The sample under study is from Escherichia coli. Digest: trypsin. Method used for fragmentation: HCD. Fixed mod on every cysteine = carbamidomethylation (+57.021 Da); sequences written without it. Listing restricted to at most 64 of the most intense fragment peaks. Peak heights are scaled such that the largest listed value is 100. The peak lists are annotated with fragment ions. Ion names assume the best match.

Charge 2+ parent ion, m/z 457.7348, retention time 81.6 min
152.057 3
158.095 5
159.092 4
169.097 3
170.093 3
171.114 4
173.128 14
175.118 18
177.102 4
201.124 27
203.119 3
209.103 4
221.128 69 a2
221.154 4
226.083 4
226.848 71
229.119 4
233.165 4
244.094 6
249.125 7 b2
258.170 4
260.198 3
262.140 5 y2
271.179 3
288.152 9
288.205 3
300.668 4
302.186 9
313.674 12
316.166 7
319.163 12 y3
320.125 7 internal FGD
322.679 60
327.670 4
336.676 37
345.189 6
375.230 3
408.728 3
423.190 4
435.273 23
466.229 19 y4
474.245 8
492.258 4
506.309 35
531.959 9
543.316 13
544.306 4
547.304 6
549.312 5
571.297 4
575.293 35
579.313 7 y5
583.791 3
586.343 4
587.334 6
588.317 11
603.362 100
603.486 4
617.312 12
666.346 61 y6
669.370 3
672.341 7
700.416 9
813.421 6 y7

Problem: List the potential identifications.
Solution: TFSLFGDK [99%]

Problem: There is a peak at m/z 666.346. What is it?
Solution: That peak, m/z 666.346, is y6: the last 6 residues (SLFGDK), charge 1+.

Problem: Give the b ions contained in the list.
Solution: b2.

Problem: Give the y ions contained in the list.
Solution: y2, y3, y4, y5, y6 and y7.

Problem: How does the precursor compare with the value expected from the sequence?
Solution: The m/z calculates to 457.7345, so the error is +0.6 ppm.